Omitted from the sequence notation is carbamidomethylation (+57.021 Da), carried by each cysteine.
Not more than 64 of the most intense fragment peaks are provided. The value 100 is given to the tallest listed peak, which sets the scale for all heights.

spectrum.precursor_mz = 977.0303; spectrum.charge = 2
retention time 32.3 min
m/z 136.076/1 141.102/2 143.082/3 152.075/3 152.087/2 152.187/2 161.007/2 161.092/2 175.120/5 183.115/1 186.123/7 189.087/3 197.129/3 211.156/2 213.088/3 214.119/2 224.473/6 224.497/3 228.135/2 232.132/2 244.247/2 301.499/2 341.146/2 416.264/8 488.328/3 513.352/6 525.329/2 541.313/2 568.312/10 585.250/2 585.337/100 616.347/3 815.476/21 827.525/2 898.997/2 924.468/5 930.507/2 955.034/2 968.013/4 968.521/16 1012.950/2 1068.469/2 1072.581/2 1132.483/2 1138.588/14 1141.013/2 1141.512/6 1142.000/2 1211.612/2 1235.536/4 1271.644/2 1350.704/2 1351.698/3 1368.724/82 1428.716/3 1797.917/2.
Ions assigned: 175.120 (y1 +R), 416.264 (y4 +LAG), 616.347 (y6 +AE), 815.476 (y8 +AK), 930.507 (y9 +D), 1072.581 (y11 +AA), 1368.724 (y14 +PAQ), 585.337 (b5), 1138.588 (b11), 1350.704 (y14-H2O), 1351.698 (y14-NH3), 568.312 (b5-NH3), 968.521 (parent-NH3++), 143.082 (int AA), 213.088 (int DP)
Ranking: {"RVLTDPAQAADAKAELAGR": "90%"}
Elemental formula: C82H141N27O28; Calculated mass: 1952.0439 Da; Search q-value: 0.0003; Neutral mass: 1952.046 Da

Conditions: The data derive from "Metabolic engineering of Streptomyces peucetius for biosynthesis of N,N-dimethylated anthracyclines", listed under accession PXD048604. Material from Streptomyces peucetius subsp. caesius was analysed. Proteins were cut into peptides with trypsin. Fragment spectra were generated by HCD and measured on Q Exactive HF.